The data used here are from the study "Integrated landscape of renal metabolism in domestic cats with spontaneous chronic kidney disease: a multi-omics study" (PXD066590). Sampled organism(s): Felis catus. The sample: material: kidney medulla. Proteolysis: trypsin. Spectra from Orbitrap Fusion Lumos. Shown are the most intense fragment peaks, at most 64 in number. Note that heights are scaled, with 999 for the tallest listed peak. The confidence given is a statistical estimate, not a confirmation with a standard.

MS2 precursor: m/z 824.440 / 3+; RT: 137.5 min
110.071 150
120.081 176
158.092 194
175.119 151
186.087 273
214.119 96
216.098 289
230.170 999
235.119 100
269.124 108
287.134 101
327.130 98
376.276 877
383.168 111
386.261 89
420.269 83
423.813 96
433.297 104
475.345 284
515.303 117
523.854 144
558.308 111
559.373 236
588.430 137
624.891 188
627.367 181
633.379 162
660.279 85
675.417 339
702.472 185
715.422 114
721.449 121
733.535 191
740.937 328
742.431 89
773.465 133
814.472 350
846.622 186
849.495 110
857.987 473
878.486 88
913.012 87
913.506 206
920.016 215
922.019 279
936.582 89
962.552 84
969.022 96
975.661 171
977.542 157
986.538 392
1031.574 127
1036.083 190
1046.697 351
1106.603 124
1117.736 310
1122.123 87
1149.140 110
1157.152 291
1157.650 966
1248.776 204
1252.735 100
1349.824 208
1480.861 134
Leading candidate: NATNVEQSFMTMAAEIK[TMT6plex]K[TMT6plex]
Certainty: very strong, 99%
Elemental formula: C101[13C]8H181N25[15N]2O33S2
Calculated mass: 2470.2966 Da
Share of listed intensity explained: 61%
Backbone bonds with an ion: 15 of 17
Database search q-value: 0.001
Source protein: small monomeric GTPase (RAB1A, A0ABI7ZMN3)
Protein positions: 199-216
Taxon: Felis catus
Neutral mass: 2470.298 Da
Peak assignments: 120.081 is imm. F | 158.092 is a2 | 186.087 is b2 | 214.119 is int NV | 216.098 is int TN | 230.170 is tag ion | 269.124 is b3-H2O | 287.134 is b3 | 376.276 is y1 | 383.168 is b4-H2O | 423.813 is y3 2+ | 523.854 is y5 2+ | 559.373 is y6 2+ | 624.891 is y7 2+ | 675.417 is y8 2+ | 733.535 is y2 | 740.937 is y9 2+ | 814.472 is y10 2+ | 846.622 is y3 | 857.987 is y11 2+ | 913.012 is y12-H2O 2+ | 913.506 is y12-NH3 2+ | 922.019 is y12 2+ | 975.661 is y4 | 977.542 is y13-H2O 2+ | 986.538 is y13 2+ | 1046.697 is y5 | 1117.736 is y6 | 1248.776 is y7 | 1349.824 is y8 | 1480.861 is y9